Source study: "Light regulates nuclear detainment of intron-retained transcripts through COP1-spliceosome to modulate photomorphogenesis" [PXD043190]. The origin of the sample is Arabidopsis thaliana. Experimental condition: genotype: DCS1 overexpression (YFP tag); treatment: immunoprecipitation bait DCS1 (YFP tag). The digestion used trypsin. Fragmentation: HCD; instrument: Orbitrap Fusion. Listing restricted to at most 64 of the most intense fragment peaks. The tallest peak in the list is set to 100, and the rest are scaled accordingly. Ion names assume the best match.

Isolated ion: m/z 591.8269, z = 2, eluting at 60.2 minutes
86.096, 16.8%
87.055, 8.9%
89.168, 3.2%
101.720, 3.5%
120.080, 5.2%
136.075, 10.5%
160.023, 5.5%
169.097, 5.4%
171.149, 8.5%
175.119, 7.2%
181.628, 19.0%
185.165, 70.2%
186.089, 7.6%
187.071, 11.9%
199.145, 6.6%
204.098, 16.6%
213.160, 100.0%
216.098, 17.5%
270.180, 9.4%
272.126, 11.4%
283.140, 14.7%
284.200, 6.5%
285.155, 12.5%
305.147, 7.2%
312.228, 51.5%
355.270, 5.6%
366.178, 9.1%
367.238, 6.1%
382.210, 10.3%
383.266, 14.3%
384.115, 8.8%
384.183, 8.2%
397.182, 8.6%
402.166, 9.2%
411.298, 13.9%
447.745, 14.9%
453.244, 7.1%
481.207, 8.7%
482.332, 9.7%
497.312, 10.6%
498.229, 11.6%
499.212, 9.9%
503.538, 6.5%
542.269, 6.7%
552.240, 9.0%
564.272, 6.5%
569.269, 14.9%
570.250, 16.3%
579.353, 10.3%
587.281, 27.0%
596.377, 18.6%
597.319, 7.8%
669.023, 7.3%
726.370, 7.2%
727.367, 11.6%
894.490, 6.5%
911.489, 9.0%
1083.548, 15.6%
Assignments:
y2 204.098
y3 305.147
y6 587.281
b2 213.160
b3 312.228
b4 411.298
b5 482.332
b6 596.377
y2-H2O 186.089
y2-NH3 187.071
y4-NH3 402.166
y6-H2O 569.269
y6-NH3 570.250
b6-NH3 579.353
a2 185.165
int PA 169.097
int VV-CO 171.149
int VV 199.145
int NT 216.098
int VVA 270.180
int ANP 283.140
int VAN 285.155
int VANP 382.210
int LVVA 383.266
int NPAN 397.182
int PANTN 498.229
Imm-L/I 86.096
Imm-N 87.055
Sequence: VLVVANPANTNA
Confidence in the match: 99%
Elemental formula: C51H87N15O17
Calculated mass: 1181.6404 Da
Error: -1.0 ppm
Intensity explained: 68%
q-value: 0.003
Precursor neutral mass: 1181.639 Da
Order taken from the database: V1-L2, P7-N9, N11-A12